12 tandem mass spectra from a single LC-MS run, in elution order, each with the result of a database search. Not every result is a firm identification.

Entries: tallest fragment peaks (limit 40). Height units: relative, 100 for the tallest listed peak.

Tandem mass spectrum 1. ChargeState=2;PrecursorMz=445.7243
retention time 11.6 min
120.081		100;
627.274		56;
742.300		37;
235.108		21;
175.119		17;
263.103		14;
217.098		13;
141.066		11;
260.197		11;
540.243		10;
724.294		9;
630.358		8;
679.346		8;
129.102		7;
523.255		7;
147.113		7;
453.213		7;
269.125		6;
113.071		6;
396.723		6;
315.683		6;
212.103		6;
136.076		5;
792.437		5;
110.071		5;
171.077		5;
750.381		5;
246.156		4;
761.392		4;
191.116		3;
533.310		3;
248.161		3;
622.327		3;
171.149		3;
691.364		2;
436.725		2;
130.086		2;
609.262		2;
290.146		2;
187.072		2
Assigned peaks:
147.113: y(1)
248.161: y(2)
523.255: y(5)
622.327: y(6)
679.346: y(7)
750.381: y(8)
141.066: b(2)
212.103: b(3)
269.125: b(4)
129.102: y(1)-18
130.086: y(1)-17
113.071: a(2)
Top candidate: [+26.0157]-GGAGVGSMTK - 0.80

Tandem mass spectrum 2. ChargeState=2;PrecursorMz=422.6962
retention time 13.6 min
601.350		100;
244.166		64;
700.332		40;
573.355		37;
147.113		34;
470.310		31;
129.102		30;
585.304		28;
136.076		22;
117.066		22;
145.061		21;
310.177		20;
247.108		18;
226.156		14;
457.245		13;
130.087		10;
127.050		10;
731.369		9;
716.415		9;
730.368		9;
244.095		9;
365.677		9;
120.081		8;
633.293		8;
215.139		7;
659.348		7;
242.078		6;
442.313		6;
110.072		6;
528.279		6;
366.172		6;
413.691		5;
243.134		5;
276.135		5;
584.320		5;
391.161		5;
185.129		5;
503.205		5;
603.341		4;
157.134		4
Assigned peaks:
147.113: y(1)
310.177: y(2)
457.245: y(3)
528.279: y(4)
585.304: y(5)
700.332: y(6)
145.061: b(2)
129.102: y(1)-18
130.087: y(1)-17
127.050: b(2)-18
242.078: b(3)-18
117.066: a(2)
413.691: prec-18^2+
244.095: internal N[+0.9840]GA
276.135: internal GAF
391.161: internal N[+0.9840]GAF
120.081: immonium F
136.076: immonium Y
Top candidate: GSN[+0.9840]GAFYK - 0.99
Explained intensity: 44%

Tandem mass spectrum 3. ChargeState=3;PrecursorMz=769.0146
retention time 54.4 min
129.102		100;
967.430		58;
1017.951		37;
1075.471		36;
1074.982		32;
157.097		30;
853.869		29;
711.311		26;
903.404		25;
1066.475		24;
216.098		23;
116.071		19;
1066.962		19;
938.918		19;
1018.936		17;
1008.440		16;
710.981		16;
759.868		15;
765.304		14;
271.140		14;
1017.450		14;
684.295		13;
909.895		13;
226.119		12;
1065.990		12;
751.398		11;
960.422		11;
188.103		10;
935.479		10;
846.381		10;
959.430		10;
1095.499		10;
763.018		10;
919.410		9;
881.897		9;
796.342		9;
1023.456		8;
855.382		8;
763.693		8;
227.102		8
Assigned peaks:
116.071: y(1)
765.304: y(7)
1008.440: y(9)
853.869: y(15)^2+
903.404: y(16)^2+
938.918: y(17)^2+
967.430: y(18)^2+
1017.951: y(19)^2+
1074.982: y(20)^2+
157.097: b(2)
271.140: b(3)
1095.499: b(21)^2+
226.119: y(2)-18
227.102: y(2)-17
1065.990: y(20)-18^2+
1066.475: y(20)-17^2+
129.102: a(2)
763.018: prec-18^3+
188.103: internal NT-28
216.098: internal NT
Top candidate: GVNTGAVGSYIYDKDPEGTVQP with a calcium ion in place of two protons (+37.947 Da) (unlocalised) - 0.40

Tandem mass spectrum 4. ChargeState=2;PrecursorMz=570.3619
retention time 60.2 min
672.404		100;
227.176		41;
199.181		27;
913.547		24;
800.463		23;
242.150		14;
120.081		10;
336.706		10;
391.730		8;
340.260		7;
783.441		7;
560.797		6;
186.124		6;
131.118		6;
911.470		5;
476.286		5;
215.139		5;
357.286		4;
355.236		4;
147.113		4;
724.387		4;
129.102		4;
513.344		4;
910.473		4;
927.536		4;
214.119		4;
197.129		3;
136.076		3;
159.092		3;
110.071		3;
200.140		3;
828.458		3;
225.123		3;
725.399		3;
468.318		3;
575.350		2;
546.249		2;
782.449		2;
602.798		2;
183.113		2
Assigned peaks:
476.286: y(4)
575.350: y(5)
672.404: y(6)
336.706: y(6)^2+
800.463: y(7)
913.547: y(8)
227.176: b(2)
340.260: b(3)
468.318: b(4)
782.449: y(7)-18
783.441: y(7)-17
391.730: y(7)-18^2+
199.181: a(2)
197.129: internal PV
215.139: internal TI
242.150: internal LQ
355.236: internal LLQ
Top candidate: LLLQPVTISR - 0.99
Explained intensity: 75%

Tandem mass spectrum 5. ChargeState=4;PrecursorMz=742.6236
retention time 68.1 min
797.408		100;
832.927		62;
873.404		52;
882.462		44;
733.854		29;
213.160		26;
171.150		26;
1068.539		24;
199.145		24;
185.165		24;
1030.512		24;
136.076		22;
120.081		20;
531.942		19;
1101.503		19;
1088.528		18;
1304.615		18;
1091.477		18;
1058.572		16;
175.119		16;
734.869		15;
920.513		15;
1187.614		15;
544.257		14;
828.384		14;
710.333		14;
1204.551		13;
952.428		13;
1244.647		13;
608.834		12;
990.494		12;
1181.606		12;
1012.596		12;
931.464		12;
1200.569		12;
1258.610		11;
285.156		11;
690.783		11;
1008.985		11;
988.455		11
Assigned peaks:
175.119: y(1)
931.464: y(8)
1068.539: y(9)
1181.606: y(10)
797.408: y(14)^2+
531.942: y(14)^3+
832.927: y(15)^2+
882.462: y(16)^2+
990.494: y(18)^2+
199.145: b(2)
544.257: b(5)
988.455: b(9)
1091.477: b(10)
1204.551: b(11)
710.333: b(7)-18
171.150: a(2)
185.165: internal IV-28
213.160: internal IV
136.076: immonium Y
Top candidate: VVETDPSPYCIVAPDTVIHCEGEPIKR - 0.90
Explained intensity: 58%

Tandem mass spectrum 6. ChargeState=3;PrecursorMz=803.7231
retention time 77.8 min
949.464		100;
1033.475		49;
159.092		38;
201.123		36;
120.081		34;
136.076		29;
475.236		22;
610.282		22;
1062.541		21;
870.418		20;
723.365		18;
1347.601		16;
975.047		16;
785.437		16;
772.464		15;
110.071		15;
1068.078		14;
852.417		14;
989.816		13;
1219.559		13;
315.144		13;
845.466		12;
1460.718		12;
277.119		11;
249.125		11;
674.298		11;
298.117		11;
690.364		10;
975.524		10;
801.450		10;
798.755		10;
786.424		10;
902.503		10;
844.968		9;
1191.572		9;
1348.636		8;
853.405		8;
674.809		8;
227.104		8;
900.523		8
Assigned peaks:
610.282: y(5)
723.365: y(6)
852.417: y(7)
949.464: y(8)
475.236: y(8)^2+
1062.541: y(9)
870.418: b(8)
1033.475: b(9)
1219.559: b(10)
1347.601: b(11)
674.298: b(11)^2+
1460.718: b(12)
227.104: internal PE
315.144: internal WQ
110.071: immonium H
120.081: immonium F
136.076: immonium Y
159.092: immonium W
Top candidate: AHLGQESFYWQLPEIYQGDK - 0.90
Explained intensity: 63%

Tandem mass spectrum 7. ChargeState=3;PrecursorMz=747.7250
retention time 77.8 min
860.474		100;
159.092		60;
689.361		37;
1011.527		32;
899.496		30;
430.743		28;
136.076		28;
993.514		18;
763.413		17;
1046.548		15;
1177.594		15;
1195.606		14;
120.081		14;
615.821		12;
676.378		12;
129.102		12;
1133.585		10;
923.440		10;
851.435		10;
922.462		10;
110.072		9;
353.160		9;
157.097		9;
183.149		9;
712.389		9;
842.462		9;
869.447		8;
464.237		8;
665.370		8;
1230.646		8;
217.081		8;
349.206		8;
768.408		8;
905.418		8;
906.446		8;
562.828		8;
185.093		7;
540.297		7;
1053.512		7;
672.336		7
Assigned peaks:
349.206: y(3)
464.237: y(4)
676.378: y(6)
763.413: y(7)
860.474: y(8)
430.743: y(8)^2+
1046.548: y(9)
1133.585: y(10)
1230.646: y(11)
615.821: y(11)^2+
665.370: b(6)
1011.527: b(10)
1195.606: b(12)
129.102: y(1)-18
842.462: y(8)-18
922.462: b(9)-18
993.514: b(10)-18
1177.594: b(12)-18
157.097: internal PS-28
185.093: internal PS
217.081: internal DT
110.072: immonium H
120.081: immonium F
159.092: immonium W
Top candidate: VAFPHLTSSAPSWPSLVDTTK - 0.90
Explained intensity: 69%

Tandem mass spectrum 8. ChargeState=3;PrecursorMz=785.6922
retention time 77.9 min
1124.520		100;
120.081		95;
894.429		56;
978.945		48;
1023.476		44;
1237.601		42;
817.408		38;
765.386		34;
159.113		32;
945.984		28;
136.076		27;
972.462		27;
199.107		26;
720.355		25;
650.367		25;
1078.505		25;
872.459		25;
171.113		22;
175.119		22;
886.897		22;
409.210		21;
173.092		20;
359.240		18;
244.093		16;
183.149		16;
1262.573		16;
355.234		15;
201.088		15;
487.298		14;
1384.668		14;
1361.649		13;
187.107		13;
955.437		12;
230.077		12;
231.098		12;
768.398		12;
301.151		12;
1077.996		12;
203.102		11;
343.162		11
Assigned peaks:
720.355: y(6)
817.408: y(7)
409.210: y(7)^2+
886.897: y(15)^2+
978.945: y(17)^2+
1077.996: y(19)^2+
201.088: b(2)
955.437: b(9)
173.092: a(2)
120.081: immonium F
136.076: immonium Y
1078.505: y(19)^2+ iso1
Top candidate: AEPTPSPQFPFADMPPPDTYK with a sodium ion in place of a proton (+21.982 Da) (unlocalised) - 0.40

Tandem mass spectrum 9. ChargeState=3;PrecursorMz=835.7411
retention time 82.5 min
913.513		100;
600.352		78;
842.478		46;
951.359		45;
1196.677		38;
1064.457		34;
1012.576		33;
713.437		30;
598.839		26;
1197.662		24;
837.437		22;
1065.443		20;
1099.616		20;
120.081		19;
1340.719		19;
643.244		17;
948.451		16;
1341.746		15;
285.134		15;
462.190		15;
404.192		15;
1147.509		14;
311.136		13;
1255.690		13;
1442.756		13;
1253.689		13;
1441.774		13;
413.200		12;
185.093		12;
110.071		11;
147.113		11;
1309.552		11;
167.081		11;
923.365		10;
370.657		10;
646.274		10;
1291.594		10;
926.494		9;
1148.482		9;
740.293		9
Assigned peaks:
147.113: y(1)
600.352: y(5)
713.437: y(6)
842.478: y(7)
913.513: y(8)
1012.576: y(9)
1099.616: y(10)
1196.677: y(11)
598.839: y(11)^2+
1253.689: y(12)
1340.719: y(13)
1441.774: y(14)
285.134: b(2)
951.359: b(8)
1064.457: b(9)
1309.552: b(12)
643.244: b(6)-98
740.293: b(7)-98
370.657: b(7)-98^2+
646.274: b(12)-18^2+
923.365: a(8)
167.081: internal PS-18
185.093: internal PS
110.071: immonium H
120.081: immonium F
Top candidate: FHDSSS[+79.9663]PLLTSGPSVAELPWAVK - 0.60; FHDSS[+79.9663]SPLLTSGPSVAELPWAVK - 0.20; FHDS[+79.9663]SSPLLTSGPSVAELPWAVK - 0.15

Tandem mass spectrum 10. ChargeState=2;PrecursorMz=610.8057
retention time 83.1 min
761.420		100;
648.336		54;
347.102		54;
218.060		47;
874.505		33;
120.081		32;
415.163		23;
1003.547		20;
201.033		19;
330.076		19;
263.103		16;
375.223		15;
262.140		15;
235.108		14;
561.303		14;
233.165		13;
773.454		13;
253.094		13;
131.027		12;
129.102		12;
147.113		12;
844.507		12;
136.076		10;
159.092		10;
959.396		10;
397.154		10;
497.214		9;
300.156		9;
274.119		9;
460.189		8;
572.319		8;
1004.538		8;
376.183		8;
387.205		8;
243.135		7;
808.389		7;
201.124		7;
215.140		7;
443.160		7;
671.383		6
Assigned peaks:
147.113: y(1)
262.140: y(2)
375.223: y(3)
561.303: y(4)
648.336: y(5)
761.420: y(6)
874.505: y(7)
1003.547: y(8)
218.060: b(2)
347.102: b(3)
460.189: b(4)
129.102: y(1)-18
201.033: b(2)-17
330.076: b(3)-17
443.160: b(4)-17
201.124: internal IS
215.140: internal EI-28
243.135: internal EI
274.119: internal SW
387.205: internal ISW
159.092: immonium W
Top candidate: CNEIISWLDK - 0.99
Explained intensity: 67%

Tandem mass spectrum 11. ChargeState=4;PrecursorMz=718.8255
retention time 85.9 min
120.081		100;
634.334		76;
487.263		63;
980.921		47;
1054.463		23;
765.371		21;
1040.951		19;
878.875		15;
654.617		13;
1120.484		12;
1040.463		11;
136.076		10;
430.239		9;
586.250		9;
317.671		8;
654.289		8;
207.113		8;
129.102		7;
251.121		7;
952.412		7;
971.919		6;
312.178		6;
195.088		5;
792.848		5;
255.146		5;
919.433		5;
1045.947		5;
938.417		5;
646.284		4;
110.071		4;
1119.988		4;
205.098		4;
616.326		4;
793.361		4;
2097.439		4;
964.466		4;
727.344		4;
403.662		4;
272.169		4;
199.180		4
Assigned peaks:
272.169: y(2)
430.239: y(4)
487.263: y(5)
634.334: y(6)
317.671: y(6)^2+
765.371: y(7)
195.088: b(2)
403.662: b(8)^2+
792.848: b(14)^2+
878.875: b(16)^2+
586.250: b(16)^3+
952.412: b(17)^2+
980.921: b(18)^2+
654.289: b(18)^3+
1054.463: b(19)^2+
1119.988: b(20)^2+
255.146: y(2)-17
207.113: y(4)-17^2+
616.326: y(6)-18
971.919: b(18)-18^2+
1045.947: b(19)-17^2+
205.098: internal FG
110.071: immonium H
120.081: immonium F
654.617: b(18)^3+ iso1
Top candidate: GHQSSHGDIFSHFFGDFGFMFGGTPR - 0.90
Explained intensity: 81%

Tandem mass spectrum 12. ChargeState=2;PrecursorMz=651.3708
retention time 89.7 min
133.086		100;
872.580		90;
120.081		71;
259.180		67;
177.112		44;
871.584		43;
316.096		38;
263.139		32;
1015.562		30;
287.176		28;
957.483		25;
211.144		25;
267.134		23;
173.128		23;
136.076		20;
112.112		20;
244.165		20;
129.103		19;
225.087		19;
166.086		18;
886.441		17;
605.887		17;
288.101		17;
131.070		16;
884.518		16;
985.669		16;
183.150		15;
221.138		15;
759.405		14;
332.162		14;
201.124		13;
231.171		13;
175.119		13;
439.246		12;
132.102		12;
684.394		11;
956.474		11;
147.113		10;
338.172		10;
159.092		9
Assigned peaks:
147.113: y(1)
244.165: y(2)
684.394: y(6)
884.518: y(8)
1015.562: y(9)
287.176: b(2)
129.103: y(1)-18
259.180: a(2)
332.162: internal LMS
120.081: immonium F
Top candidate: [+26.0157]-FLMSLVNQVPK - 0.65

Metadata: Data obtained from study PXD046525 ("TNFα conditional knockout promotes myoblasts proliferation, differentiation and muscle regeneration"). Species: Mus musculus. Conditions of this sample: material: primary myoblasts; genotype: floxed control (Tnf flox); time: 2 days differentiation; extract: nuclear protein fraction. Proteolysis: trypsin. The fragmentation method was HCD, and the measurements were made on Orbitrap Exploris 480.